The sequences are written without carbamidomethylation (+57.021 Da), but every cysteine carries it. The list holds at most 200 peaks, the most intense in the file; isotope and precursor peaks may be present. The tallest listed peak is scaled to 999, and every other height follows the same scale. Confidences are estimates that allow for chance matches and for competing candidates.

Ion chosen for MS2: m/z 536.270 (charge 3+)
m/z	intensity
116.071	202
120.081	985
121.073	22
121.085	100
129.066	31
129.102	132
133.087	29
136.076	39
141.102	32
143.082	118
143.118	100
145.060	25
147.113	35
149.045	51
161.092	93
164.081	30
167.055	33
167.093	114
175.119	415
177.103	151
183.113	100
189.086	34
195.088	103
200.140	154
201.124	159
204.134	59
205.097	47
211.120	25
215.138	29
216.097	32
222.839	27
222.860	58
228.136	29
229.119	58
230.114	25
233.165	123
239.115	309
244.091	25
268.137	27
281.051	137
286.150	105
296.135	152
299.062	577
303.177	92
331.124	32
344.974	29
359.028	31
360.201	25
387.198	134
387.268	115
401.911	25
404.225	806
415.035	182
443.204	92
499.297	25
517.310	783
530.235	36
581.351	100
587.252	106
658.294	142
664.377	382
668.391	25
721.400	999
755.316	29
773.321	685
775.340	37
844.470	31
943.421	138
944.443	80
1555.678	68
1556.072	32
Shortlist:
#1 THGFSGADLGFITQR - 99%
Modifications: none
Calculated monoisotopic mass: 1605.7900 Da
Protein match: Cell division control protein 48 (BJF96_g9658, A0A2J8CQ02)
Position in protein: 695-709
Taxon: Verticillium dahliae
Observed mass: 1605.788 Da
Peak assignments:
* 120.081 = imm(F)
* 121.085 = imm(F) isotope
* 129.066 = internal GA
* 145.060 = internal SG
* 167.093 = internal HG-28
* 175.119 = y1
* 177.103 = internal GF-28
* 195.088 = internal HG
* 201.124 = internal DL-28
* 205.097 = internal GF
* 211.120 = a2
* 215.138 = internal IT
* 216.097 = internal SGA
* 229.119 = internal DL
* 230.114 = internal TQ
* 239.115 = b2
* 244.091 = internal GAD
* 268.137 = a3
* 286.150 = y2-17
* 296.135 = b3
* 303.177 = y2
* 331.124 = internal SGAD
* 387.198 = y3-17
* 404.225 = y3
* 443.204 = b4
* 499.297 = y4-18
* 517.310 = y4
* 530.235 = b5
* 587.252 = b6
* 658.294 = b7
* 664.377 = y5
* 721.400 = y6
* 755.316 = b8-18
* 773.321 = b8
* 943.421 = b10

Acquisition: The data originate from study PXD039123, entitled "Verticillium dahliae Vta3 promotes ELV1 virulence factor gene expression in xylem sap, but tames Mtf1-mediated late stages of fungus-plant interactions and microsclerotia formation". The analysed material came from Verticillium dahliae JR2. The study examines how the transcription factor Vta3 of the tomato wilt fungus Verticillium dahliae controls virulence genes and the regulator Mtf1. For proteomics, GFP-Trap pull-downs from the wild type, a free-GFP strain and a Vta3-GFP strain tested whether Mtf1 co-purifies with Vta3. The sample: strain: JR2; material: mycelium; medium: potato dextrose medium; time: 5 days growth; extract: GFP-Trap pull-down eluate. The digestion used trypsin. Analysis was carried out on Q Exactive HF. Where isotope peaks gave a fragment's charge, it was converted to its singly charged m/z.